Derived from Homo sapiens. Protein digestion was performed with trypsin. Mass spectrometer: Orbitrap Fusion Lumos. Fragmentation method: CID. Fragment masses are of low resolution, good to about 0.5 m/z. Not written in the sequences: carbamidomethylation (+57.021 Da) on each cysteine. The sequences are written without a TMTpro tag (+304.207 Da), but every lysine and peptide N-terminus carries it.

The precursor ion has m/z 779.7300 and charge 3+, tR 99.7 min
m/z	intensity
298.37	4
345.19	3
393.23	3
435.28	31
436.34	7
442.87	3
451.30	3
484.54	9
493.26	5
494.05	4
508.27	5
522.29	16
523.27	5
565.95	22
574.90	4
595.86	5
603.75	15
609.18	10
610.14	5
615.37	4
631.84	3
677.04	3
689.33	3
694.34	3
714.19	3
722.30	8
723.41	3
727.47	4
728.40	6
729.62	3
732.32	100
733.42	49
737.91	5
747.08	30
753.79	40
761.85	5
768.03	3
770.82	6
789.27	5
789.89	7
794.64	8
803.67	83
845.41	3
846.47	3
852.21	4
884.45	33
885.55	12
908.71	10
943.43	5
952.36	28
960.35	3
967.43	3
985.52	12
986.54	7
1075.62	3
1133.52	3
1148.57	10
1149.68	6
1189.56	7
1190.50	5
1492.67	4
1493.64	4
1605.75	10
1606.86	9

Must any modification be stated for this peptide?
The answer is yes: oxidation on M2.

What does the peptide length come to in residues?
Peptide length = 18 residues.

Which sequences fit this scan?
YM(+15.99)IGVTYGGDDIPLSPYR (almost certain, 99%)

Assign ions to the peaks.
{"y6": 732.32, "b12²⁺": 803.67, "y6+i": 733.42, "b5": 884.45, "y3": 435.28, "b11²⁺": 747.08, "b15²⁺": 952.36, "y4": 522.29, "b8²⁺": 603.75, "b6": 985.52, "b5+i": 885.55, "b14²⁺": 908.71, "b12": 1605.75, "b7": 1148.57, "b12+i": 1606.86, "b12-H2O²⁺": 794.64, "y3+i": 436.34, "b6+i": 986.54, "y11": 1189.56, "b3": 728.40, "b7+i": 1149.68, "b11-H2O²⁺": 737.91, "y11+i": 1190.50, "y4+i": 523.27, "b11": 1492.67, "b11+i": 1493.64, "b2": 615.37, "y13²⁺": 727.47, "b9²⁺": 631.84, "y12²⁺": 677.04, "b6-H2O": 967.43, "y9": 1075.62, "y7": 845.41, "b10²⁺": 689.33, "y8": 960.35}

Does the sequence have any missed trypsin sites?
None present.

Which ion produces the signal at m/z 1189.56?
It is y11 at m/z 1189.56: the last 11 residues (GGDDIPLSPYR), charge 1+.

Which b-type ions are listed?
b2, b3, b5, b6, b7, b8, b9, b10, b11, b12, b14 and b15.